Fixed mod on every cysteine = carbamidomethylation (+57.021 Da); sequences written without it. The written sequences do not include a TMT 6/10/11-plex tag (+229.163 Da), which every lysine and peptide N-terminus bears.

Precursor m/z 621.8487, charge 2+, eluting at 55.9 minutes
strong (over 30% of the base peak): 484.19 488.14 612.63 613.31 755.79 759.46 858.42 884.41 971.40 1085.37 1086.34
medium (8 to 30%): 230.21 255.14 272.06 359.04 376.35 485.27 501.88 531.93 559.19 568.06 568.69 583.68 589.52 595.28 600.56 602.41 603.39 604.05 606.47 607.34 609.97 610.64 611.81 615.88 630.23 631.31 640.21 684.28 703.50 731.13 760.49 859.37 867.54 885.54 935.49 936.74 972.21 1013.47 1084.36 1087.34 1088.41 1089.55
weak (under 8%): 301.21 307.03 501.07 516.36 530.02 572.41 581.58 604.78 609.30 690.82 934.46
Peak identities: 272.06 y2 +PR, 484.19 y4 +VL, 613.31 y5 +E, 307.03 y5^2+, 684.28 y6 +A, 884.41 y8 +EA, 359.04 b1 +E, 488.14 b2 +E, 559.19 b3 +A, 630.23 b4 +A, 759.46 b5 +E, 858.42 b6 +V, 971.40 b7 +L, 595.28 y5-H2O, 612.63 parent-H2O^2+, 485.27 y4 13C, 631.31 b4 13C, 760.49 b5 13C, 859.37 b6 13C, 885.54 y8 13C, 972.21 b7 13C
Assignment: EEAAEVLPR
Chance of being right: 0.99
Competing matches: n/a
Calculated mass: 1241.6819 Da
Mass error: +0.8 ppm
Explained intensity: 51%
Backbone bonds with an ion: 7 of 8
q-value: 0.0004
From protein: Receptor-type tyrosine-protein phosphatase-like N (Ptprn, Q60673)
Protein positions: 558-566
Taxon: Mus musculus
Precursor neutral mass: 1241.683 Da
Residues whose order the peaks leave open: P8-R9

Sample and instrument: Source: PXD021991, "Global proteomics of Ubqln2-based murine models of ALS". Organisms in this study: Homo sapiens and Mus musculus. The sample: material: hippocampus; tmt channels: Ubqln2 knockout and wild type littermates mixed; method: TMT10-plex SPS-MS3, Orbitrap Fusion; fraction: 5. Enzyme used for proteolysis: trypsin. Method used for fragmentation: CID. Fragment m/z values are accurate only to about 0.5.